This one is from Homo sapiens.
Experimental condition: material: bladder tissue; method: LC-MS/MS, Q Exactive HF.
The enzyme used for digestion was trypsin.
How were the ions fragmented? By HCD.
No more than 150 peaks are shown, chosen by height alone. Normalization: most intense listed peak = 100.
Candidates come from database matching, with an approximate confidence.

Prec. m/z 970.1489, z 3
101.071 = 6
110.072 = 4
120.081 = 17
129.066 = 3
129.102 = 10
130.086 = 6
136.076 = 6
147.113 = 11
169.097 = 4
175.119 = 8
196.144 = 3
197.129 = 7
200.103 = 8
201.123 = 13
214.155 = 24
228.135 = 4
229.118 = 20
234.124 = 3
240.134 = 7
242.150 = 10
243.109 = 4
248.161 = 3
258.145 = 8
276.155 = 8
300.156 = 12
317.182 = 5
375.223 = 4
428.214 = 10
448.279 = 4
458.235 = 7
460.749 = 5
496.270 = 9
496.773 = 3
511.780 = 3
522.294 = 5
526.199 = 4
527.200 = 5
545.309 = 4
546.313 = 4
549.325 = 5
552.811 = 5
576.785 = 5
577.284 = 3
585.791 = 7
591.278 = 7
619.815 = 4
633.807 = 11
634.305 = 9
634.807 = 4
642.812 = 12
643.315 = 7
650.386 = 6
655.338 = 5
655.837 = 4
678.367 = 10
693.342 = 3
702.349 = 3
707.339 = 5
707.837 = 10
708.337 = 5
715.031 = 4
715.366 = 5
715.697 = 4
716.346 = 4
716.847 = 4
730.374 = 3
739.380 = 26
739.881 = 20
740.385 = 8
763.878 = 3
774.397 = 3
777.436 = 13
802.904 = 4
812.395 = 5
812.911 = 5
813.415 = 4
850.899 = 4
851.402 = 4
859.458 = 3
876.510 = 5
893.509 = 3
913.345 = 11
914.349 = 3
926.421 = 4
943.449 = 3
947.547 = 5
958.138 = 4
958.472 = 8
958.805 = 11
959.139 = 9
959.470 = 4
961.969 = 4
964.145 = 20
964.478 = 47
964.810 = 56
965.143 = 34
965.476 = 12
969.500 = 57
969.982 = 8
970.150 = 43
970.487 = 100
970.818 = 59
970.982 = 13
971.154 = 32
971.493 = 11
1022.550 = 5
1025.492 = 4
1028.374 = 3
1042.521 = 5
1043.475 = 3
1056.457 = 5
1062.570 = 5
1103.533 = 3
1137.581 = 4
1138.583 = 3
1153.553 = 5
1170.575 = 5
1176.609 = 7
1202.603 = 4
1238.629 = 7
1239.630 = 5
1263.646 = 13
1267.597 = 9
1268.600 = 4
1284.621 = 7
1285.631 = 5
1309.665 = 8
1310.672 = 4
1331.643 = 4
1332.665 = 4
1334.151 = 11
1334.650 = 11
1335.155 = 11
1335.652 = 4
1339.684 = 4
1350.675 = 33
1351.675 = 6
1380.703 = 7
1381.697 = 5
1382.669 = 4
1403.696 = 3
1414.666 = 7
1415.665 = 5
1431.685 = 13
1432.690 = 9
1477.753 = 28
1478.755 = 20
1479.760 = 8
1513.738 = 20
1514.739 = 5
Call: QISDVERDVQNFPAATDEKDKFVEK, probability 99%
Modified residues: none
Error: -0.1 ppm
Matched intensity: 66%
Backbone bonds with an ion: 17 of 24
Protein match: Protein diaphanous homolog 1 (DIAPH1, O60610)
Order taken from the database: Q1-I2, S3-D8, K19-D20
Peak identities: 970.487 = precursor+++ iso1; 970.818 = precursor+++ iso2; 964.810 = precursor-NH3+++ iso1; 964.478 = precursor-NH3+++; 970.150 = precursor+++; 965.143 = precursor-NH3+++ iso2; 971.154 = precursor+++ iso3; 1477.753 = y13; 739.380 = y13++; 214.155 = a2; 964.145 = precursor-H2O+++; 739.881 = y13++ iso1; 229.118 = internal VE; 1478.755 = y13 iso1; 120.081 = imm. F; 1431.685 = b12; 201.123 = internal IS; 642.812 = b11++; 965.476 = precursor-NH3+++ iso3; 1334.650 = y23++ iso1; 1334.151 = y23++; 633.807 = b11-H2O++; 147.113 = y1; 1335.155 = y23++ iso2; 707.837 = b12-NH3++; 129.102 = y1-H2O; 242.150 = b2; 1432.690 = b12 iso1; 634.305 = b11-H2O++ iso1; 258.145 = y2-H2O; 1309.665 = y11; 740.385 = y13++ iso2; 276.155 = y2; 1479.760 = y13 iso2; 1238.629 = y10; 1414.666 = b12-NH3; 643.315 = b11++ iso1; 585.791 = b10++; 1284.621 = b11; 240.134 = internal PAA; 1380.703 = y12; 650.386 = y5; 101.071 = a1; 130.086 = y1-NH3; 1153.553 = b10-NH3; 707.339 = b12-H2O++; 1239.630 = y10 iso1; 812.911 = y14++; 1042.521 = b9; 1415.665 = b12-NH3 iso1; 576.785 = b10-H2O++; 708.337 = b12-NH3++ iso1; 317.182 = y5-NH3++; 655.338 = y11++; 522.294 = y4; 1022.550 = y8; 1170.575 = b10; 1381.697 = y12 iso1; 1285.631 = b11 iso1; 716.346 = b12++; 1025.492 = b9-NH3; 634.807 = b11-H2O++ iso2; 813.415 = y14++ iso1; 1137.581 = y9; 1310.672 = y11 iso1; 169.097 = internal PA; 926.421 = b8-NH3; 655.837 = y11++ iso1; 1335.652 = y23++ iso3; 375.223 = y3; 716.847 = b12++ iso1; 228.135 = internal VQ; 243.109 = internal QN; 619.815 = y10++; 1403.696 = a12; 893.509 = y7; 511.780 = y8++; 577.284 = b10-H2O++ iso1; 943.449 = b8; 1138.583 = y9 iso1; 730.374 = y13-H2O++